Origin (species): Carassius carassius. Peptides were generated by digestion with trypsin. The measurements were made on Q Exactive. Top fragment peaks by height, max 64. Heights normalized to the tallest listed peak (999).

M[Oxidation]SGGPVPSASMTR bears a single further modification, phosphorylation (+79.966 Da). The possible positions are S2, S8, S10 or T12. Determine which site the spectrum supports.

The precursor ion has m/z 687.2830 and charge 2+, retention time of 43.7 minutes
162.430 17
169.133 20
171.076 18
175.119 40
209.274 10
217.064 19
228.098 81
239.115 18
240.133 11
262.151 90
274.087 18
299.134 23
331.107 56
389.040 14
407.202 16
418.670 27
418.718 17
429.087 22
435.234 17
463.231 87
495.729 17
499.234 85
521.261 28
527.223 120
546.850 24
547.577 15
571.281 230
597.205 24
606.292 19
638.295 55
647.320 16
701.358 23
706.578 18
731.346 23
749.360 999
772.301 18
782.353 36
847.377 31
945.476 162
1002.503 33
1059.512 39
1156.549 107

The site turns out to be S2: M[Oxidation]S[Phospho]GGPVPSASMTR. It is S2, and not S8, that fits y7 at 749.360, y9 at 945.476 and y11 at 1059.512. y7 at 749.360, y9 at 945.476 and y11 at 1059.512 can be matched with the modification on S2, but not with it on S10. Evidence: y7 at 749.360, y9 at 945.476 and y11 at 1059.512. Fits S2. Does not fit T12.

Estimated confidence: very strong
Matched peaks: {"175.119": "y1", "407.202": "y3", "749.360": "y7", "945.476": "y9", "1002.503": "y10", "1059.512": "y11", "429.087": "b4", "731.346": "y7-H2O", "521.261": "y11-H2O++", "217.064": "b2-H3PO4", "274.087": "b3-H3PO4", "331.107": "b4-H3PO4", "527.223": "b6-H3PO4", "782.353": "b9-H3PO4", "638.295": "parent-H3PO4++"}